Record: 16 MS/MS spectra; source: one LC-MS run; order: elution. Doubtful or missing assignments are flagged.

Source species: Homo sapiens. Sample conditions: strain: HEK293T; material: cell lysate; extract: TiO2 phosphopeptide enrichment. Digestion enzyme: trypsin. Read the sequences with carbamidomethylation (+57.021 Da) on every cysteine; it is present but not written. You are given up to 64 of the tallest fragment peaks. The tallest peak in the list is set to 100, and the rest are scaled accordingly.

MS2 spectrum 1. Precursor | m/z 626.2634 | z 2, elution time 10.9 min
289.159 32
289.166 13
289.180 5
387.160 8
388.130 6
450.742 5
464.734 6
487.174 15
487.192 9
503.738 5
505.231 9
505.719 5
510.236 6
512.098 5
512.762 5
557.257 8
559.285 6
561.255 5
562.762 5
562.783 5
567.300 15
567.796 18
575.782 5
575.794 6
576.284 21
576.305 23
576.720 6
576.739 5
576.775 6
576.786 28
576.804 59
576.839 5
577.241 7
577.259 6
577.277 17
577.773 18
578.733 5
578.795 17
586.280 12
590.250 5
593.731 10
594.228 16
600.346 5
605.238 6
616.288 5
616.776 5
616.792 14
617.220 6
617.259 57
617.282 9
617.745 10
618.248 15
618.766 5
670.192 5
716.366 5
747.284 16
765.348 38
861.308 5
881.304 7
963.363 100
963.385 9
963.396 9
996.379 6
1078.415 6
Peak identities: 289.159: y2, 387.160: y3-NH3, 487.174: b3, 505.231: y4, 577.277: precursor-H3PO4 2+, 577.773: precursor-H3PO4 2+ iso1, 617.259: precursor-H2O 2+, 617.745: precursor-NH3 2+, 747.284: b5, 765.348: y6, 963.363: b7
Candidate sequences:
1. Y[Phospho]SRPYTDNR	85%

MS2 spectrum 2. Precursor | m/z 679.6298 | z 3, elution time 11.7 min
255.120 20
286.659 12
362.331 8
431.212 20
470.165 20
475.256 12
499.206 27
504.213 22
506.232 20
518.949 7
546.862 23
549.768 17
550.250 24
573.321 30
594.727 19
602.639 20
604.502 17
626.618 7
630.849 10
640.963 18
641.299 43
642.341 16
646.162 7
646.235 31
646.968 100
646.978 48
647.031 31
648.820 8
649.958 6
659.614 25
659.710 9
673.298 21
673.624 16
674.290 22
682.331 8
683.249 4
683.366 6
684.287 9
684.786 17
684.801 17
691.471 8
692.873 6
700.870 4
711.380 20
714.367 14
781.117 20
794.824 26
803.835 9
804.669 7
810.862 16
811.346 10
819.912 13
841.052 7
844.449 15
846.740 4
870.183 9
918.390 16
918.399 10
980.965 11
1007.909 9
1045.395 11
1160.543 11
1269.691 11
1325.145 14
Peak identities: 286.659: y5 2+, 431.212: b4, 475.256: y4, 506.232: b8 2+, 646.968: precursor-H3PO4 3+, 673.624: precursor-H2O 3+, 684.287: b12-H3PO4 2+, 794.824: y13-H2O 2+, 803.835: y13 2+, 844.449: b7
Candidate sequences:
1. TTVEERKS[Phospho]SEAS[Phospho]PTAQR	45%
2. TTVEERKSS[Phospho]EAS[Phospho]PTAQR	35%
3. TTVEERKS[Phospho]S[Phospho]EASPTAQR	5%
The fragments leave the site open.

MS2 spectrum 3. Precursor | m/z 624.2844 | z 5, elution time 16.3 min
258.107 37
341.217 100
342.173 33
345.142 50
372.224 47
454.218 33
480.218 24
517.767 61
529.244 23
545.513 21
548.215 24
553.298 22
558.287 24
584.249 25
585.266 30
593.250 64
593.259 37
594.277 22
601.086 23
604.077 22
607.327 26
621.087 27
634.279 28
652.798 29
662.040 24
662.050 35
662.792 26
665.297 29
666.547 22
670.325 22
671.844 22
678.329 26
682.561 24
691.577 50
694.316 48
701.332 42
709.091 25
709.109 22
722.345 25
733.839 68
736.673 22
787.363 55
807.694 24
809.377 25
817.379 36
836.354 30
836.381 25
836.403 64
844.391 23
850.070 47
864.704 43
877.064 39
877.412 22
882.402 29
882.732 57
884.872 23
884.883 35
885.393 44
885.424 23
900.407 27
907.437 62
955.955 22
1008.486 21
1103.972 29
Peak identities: 258.107: b3, 341.217: y3, 345.142: b4, 517.767: y9 2+, 607.327: y5, 701.332: y14-H3PO4 2+, 722.345: y6, 787.363: y16-H3PO4 2+, 809.377: y7, 836.354: y16 2+, 882.402: y26 3+, 882.732: y26 3+ iso1, 884.883: y17 2+, 900.407: b10
Candidate sequences:
1. DAASKPSGEGSFSKPGDGGS[Phospho]PSKPSDHEPPK	70%
2. DAASKPSGEGSFSKPGDGGSPS[Phospho]KPSDHEPPK	20%
The fragments leave the site open.

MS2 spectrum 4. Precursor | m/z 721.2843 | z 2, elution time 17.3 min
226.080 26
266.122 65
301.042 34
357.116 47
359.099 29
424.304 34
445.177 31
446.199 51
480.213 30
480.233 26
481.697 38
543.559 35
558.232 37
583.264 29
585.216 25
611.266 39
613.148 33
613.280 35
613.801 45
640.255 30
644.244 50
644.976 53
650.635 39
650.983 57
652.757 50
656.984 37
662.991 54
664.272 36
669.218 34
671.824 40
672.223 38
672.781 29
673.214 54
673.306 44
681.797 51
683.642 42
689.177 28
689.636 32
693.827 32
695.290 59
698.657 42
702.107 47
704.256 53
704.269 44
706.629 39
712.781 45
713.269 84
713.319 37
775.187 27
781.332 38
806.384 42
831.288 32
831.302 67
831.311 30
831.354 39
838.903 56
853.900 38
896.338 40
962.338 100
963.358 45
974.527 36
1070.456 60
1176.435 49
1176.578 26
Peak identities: 266.122: b2, 480.213: b4, 583.264: a5, 611.266: b5, 644.244: y10-NH3 2+, 652.757: y10 2+, 712.781: precursor-NH3 2+, 831.302: y6, 962.338: y7, 1176.435: y9
Candidate sequences:
1. HQDVMPY[Phospho]DSNR	90%

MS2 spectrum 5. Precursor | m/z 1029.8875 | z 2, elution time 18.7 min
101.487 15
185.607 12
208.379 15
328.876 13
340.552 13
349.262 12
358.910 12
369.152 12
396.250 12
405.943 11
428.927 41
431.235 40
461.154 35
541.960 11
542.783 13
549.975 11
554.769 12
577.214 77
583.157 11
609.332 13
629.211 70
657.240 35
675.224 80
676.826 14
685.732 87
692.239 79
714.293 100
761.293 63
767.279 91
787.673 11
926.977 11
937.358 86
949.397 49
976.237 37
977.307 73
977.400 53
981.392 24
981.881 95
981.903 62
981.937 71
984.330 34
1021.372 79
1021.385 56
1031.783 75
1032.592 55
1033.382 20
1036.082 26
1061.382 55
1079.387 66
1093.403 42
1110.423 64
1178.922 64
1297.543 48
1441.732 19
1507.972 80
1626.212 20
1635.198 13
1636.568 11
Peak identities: 461.154: b3, 657.240: y4-NH3, 675.224: b6-NH3, 692.239: b6, 761.293: y5, 981.392: y7, 1021.372: precursor-NH3 2+, 1061.382: b9-NH3, 1093.403: y8-NH3, 1110.423: y8
Candidate sequences:
1. WCNSGSQEEGYSQY[Phospho]QR	90%

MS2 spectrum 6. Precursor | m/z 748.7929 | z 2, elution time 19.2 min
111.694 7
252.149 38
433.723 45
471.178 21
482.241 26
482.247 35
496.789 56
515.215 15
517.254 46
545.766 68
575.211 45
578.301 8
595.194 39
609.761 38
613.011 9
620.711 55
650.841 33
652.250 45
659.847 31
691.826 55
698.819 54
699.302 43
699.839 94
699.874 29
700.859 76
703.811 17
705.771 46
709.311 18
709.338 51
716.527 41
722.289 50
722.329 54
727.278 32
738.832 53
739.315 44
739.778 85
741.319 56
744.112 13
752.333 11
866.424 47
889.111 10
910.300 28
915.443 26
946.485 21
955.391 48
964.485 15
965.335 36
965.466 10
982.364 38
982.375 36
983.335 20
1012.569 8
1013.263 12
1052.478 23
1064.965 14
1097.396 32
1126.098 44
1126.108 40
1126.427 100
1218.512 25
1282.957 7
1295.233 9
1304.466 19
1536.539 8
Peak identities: 515.215: b5, 652.250: y4, 739.778: precursor-H2O 2+, 965.335: y7-NH3, 982.364: y7, 1097.396: y8, 1304.466: b11-H2O
Candidate sequences:
1. SPSQDNTDSY[Phospho]FR	90%

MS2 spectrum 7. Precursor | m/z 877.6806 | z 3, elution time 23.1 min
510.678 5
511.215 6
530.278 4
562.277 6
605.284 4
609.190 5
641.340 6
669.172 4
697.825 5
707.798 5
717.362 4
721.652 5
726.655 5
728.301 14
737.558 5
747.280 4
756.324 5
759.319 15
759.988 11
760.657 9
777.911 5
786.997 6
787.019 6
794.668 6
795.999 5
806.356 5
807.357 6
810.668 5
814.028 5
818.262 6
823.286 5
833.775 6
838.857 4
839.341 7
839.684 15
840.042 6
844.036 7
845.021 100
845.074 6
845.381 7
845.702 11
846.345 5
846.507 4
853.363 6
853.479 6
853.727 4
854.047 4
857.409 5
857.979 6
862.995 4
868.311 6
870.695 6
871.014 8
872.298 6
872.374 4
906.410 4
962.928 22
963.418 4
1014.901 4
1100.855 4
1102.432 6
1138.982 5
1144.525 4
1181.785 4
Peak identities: 609.190: b6-H3PO4, 697.825: y13 2+, 717.362: y6, 759.319: y22 3+, 845.021: precursor-H3PO4 3+, 962.928: y19 2+
Candidate sequences:
1. S[Phospho]STPSS[Phospho]PTGTSSSDSGGHHIGWGER	15%
2. SST[Phospho]PSS[Phospho]PTGTSSSDSGGHHIGWGER	10%
3. SS[Phospho]TPSS[Phospho]PTGTSSSDSGGHHIGWGER	10%
4. S[Phospho]ST[Phospho]PSSPTGTSSSDSGGHHIGWGER	5%
The fragments leave the site open.

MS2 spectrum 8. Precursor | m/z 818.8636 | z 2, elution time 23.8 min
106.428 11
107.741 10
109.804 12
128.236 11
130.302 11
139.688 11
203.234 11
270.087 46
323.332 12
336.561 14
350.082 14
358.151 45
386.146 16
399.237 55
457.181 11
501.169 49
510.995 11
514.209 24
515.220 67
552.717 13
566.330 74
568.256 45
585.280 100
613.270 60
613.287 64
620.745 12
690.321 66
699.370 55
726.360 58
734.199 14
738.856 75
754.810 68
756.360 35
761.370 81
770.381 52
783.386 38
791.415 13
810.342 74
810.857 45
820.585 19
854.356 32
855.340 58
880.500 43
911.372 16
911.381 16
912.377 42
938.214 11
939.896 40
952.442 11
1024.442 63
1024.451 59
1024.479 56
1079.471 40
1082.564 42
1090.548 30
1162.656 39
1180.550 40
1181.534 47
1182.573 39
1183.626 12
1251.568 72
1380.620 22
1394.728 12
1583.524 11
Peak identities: 386.146: b4, 457.181: b5, 501.169: y3-H2O, 514.209: b6, 585.280: a7, 613.270: b7, 690.321: y13 2+, 726.360: b8, 738.856: y14 2+, 783.386: b9, 810.342: precursor-NH3 2+, 854.356: y6, 911.372: y7, 1024.451: y8, 1180.550: y10, 1251.568: y11
Candidate sequences:
1. CPGAAGVLGPHTEY[Phospho]K	99%

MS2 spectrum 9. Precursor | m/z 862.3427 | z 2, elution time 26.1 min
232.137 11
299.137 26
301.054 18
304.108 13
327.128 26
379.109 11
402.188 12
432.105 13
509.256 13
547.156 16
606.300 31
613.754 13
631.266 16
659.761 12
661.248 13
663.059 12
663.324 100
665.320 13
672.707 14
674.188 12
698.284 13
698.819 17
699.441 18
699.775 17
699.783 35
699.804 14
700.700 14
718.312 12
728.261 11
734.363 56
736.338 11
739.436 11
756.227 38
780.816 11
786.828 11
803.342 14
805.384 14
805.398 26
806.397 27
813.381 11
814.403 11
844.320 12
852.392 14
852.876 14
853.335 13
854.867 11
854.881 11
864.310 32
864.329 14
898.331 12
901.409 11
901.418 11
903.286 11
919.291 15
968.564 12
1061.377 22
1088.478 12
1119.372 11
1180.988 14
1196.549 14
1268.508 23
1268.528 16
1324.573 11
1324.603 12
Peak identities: 232.137: y2, 299.137: a2, 327.128: b2, 509.256: y5, 606.300: y6, 663.324: y7, 734.363: y8, 756.227: b5, 780.816: y14 2+, 805.398: y9, 853.335: precursor-H2O 2+, 919.291: b6, 1061.377: b8, 1268.508: y12
Candidate sequences:
1. YYEGY[Phospho]YAAGPGYGGR	95%

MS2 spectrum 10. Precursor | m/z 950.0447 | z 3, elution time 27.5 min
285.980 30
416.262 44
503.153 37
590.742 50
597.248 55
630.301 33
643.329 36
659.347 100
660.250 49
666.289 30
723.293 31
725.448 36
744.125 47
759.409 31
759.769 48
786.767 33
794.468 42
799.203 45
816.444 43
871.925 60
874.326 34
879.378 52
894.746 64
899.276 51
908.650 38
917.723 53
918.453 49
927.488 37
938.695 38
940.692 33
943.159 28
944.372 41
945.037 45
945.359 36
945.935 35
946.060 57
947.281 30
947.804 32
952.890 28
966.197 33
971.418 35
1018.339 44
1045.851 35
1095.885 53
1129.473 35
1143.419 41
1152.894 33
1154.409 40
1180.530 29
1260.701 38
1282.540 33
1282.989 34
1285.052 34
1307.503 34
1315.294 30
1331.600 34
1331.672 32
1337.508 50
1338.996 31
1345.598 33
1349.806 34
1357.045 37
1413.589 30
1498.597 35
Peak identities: 416.262: y3, 659.347: y5, 723.293: y12 2+, 759.769: b12 2+, 944.372: precursor-NH3 3+, 945.359: y16-H2O 2+, 1045.851: b17 2+, 1152.894: b19 2+, 1337.508: b22 2+
Candidate sequences:
1. HFGAEY[Phospho]RDMESDY[Phospho]SGQGVDQLQR	85%

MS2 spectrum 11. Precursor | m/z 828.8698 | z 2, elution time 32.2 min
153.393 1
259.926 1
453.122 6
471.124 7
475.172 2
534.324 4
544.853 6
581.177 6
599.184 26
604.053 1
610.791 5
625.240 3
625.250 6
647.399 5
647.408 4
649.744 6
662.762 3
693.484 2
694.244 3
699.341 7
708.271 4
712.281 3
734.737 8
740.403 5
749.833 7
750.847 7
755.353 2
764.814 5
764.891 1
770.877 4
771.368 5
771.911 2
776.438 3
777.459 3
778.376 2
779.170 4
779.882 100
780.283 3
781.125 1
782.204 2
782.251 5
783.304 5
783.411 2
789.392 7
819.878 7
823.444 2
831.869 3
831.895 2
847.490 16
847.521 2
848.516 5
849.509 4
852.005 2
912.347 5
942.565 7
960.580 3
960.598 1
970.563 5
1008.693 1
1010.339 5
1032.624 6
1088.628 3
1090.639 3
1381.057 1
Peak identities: 712.281: b6-H3PO4, 776.438: y8, 779.882: precursor-H3PO4 2+, 783.304: b7-H3PO4, 819.878: precursor-H2O 2+, 847.490: y9
Candidate sequences:
1. TNGIT[Phospho]Y[Phospho]ASVALATSK	30%
2. T[Phospho]NGIT[Phospho]YASVALATSK	25%
3. T[Phospho]NGITY[Phospho]ASVALATSK	5%
The fragments leave the site open.

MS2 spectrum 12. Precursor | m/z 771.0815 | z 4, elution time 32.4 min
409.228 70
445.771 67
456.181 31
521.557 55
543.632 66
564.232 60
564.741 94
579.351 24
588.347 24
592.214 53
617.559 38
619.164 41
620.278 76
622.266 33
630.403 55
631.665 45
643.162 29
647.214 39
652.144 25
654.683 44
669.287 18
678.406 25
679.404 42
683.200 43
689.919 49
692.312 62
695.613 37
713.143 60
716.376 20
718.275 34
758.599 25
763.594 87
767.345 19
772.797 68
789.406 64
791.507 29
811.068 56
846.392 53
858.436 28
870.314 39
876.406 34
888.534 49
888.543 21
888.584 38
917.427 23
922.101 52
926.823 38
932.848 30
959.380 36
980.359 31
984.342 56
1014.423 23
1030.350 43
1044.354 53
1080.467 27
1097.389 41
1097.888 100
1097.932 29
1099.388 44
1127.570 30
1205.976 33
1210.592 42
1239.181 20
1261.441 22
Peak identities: 409.228: y3, 678.406: y6, 888.543: y8, 926.823: b15 2+, 984.342: b16 2+, 1097.389: b18 2+, 1097.888: b18 2+ iso1
Candidate sequences:
1. VNNPDHSTY[Phospho]HDFDDDDPEPLVAVPHR	60%

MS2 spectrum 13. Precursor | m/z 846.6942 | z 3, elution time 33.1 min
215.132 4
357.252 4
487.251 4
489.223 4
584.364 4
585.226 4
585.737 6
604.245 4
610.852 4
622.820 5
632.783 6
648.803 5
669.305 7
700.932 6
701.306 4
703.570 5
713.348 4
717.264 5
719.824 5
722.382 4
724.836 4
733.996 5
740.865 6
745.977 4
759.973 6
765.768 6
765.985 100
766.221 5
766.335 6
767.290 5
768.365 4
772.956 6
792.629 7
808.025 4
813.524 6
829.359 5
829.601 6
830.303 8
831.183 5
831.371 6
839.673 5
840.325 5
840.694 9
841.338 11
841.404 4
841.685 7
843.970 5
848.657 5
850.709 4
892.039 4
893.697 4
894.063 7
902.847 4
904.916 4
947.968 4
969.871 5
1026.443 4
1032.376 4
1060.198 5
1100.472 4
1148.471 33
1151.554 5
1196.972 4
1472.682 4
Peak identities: 357.252: y3, 487.251: b4, 585.737: y10 2+, 765.985: y20 3+, 831.371: b15-H3PO4 2+, 840.694: precursor-H2O 3+, 1148.471: y20 2+
Candidate sequences:
1. EIPFNEDPNPNTHSS[Phospho]GPST[Phospho]PLK	15%
2. EIPFNEDPNPNTHS[Phospho]SGPST[Phospho]PLK	15%
3. EIPFNEDPNPNTHS[Phospho]SGPS[Phospho]TPLK	5%
4. EIPFNEDPNPNTHSS[Phospho]GPS[Phospho]TPLK	5%
The fragments leave the site open.

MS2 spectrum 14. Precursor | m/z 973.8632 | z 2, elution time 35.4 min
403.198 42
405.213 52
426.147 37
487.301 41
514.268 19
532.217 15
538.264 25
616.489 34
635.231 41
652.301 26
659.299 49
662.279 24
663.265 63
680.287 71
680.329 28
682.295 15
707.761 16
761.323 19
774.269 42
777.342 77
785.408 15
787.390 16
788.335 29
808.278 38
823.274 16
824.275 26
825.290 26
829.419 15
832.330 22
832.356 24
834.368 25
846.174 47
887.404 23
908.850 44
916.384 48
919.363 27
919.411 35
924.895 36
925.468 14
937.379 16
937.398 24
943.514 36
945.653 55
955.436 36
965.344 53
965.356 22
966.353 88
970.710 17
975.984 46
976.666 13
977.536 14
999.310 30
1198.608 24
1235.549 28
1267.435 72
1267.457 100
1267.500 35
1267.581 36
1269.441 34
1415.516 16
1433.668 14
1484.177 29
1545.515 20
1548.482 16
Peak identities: 405.213: y3, 652.301: a6, 662.279: b6-H2O, 663.265: b6-NH3, 680.287: b6, 707.761: y11 2+, 777.342: b7, 832.330: y6, 834.368: b8, 965.356: precursor-NH3 2+, 999.310: y7, 1267.435: y10
Candidate sequences:
1. MNGVMFPGNS[Phospho]PSY[Phospho]TER	55%
2. MNGVMFPGNS[Phospho]PS[Phospho]YTER	30%
3. MNGVMFPGNS[Phospho]PSYT[Phospho]ER	5%
The fragments leave the site open.

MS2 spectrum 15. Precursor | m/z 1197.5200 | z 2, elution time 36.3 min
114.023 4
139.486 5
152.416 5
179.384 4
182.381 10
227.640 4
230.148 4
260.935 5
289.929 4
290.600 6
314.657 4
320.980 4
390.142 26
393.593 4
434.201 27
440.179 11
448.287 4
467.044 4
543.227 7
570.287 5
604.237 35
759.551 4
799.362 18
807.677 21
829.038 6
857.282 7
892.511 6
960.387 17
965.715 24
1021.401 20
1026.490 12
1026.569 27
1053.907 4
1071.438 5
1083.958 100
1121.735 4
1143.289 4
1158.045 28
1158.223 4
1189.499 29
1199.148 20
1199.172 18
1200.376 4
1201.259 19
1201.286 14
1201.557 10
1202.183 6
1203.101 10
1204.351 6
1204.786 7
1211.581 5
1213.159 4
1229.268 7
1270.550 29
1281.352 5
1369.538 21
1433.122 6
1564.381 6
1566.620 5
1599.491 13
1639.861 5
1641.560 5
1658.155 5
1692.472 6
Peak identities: 390.142: y2, 604.237: y4, 960.387: y17 2+, 1026.490: b9
Candidate sequences:
1. IDFVAHDDIPYSSAGSDDVY[Phospho]K	90%

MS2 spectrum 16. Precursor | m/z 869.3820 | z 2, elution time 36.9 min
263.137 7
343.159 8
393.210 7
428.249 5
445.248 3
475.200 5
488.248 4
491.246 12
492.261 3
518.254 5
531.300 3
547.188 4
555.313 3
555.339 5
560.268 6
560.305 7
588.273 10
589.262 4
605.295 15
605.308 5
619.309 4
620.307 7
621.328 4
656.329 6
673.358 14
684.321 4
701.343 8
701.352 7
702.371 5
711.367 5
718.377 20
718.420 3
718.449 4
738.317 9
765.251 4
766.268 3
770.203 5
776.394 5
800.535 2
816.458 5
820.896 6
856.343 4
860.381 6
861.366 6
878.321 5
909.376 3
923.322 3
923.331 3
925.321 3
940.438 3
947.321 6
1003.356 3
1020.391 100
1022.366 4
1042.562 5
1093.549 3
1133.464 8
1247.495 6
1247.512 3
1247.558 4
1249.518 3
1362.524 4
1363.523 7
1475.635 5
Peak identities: 263.137: b2, 343.159: internal LDN, 491.246: b4, 547.188: y3, 588.273: b5-NH3, 605.295: b5, 701.352: b6-NH3, 718.377: b6, 738.317: y12 2+, 765.251: y5, 860.381: precursor-H2O 2+, 923.331: y7, 1003.356: y8-NH3, 1020.391: y8, 1133.464: y9, 1247.512: y10, 1362.524: y11, 1475.635: y12
Candidate sequences:
1. VYLDNLPSASMY[Phospho]ER	99%